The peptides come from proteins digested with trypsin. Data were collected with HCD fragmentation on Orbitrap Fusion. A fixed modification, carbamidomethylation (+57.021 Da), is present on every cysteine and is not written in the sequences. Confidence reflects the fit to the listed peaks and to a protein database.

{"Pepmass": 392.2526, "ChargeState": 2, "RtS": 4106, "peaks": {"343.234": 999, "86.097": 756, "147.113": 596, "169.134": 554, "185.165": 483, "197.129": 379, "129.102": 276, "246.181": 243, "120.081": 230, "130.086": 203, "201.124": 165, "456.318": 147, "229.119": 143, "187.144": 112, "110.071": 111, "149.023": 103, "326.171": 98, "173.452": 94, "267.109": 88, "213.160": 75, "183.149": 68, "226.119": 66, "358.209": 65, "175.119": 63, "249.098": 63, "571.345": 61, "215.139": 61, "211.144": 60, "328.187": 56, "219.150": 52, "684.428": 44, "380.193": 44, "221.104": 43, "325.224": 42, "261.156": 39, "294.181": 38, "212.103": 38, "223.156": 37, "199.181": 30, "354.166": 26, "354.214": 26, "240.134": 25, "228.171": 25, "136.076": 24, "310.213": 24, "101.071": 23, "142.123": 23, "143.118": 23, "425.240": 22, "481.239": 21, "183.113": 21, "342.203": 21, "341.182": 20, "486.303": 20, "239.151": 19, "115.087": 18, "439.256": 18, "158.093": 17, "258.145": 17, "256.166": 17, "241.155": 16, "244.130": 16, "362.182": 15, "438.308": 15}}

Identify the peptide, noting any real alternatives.
VLDIPVK
Confidence: firm

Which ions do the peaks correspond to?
{"y3": 343.23, "imm(L/I)": 86.10, "y1": 147.11, "int. PV-CO": 169.13, "a2": 185.17, "int. PV": 197.13, "y1-H2O": 129.10, "y2": 246.18, "y1-NH3": 130.09, "int. LD-CO": 201.12, "y4": 456.32, "int. LD": 229.12, "int. DIP": 326.17, "b2": 213.16, "int. IP-CO": 183.15, "y5": 571.35, "int. IP": 211.14, "b3": 328.19, "y6": 684.43, "y3-H2O": 325.22, "y2-H2O": 228.17, "int. IPV": 310.21, "int. DIPV": 425.24, "int. LDI": 342.20, "int. LDIP": 439.26, "y4-H2O": 438.31}

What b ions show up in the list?
b2 and b3.

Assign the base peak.
The ion at m/z 343.234 is y3, corresponding to the last 3 residues (PVK), charge 1+.

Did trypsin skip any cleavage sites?
No.

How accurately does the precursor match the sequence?
The error is +0.6 ppm relative to the theoretical m/z of 392.2524.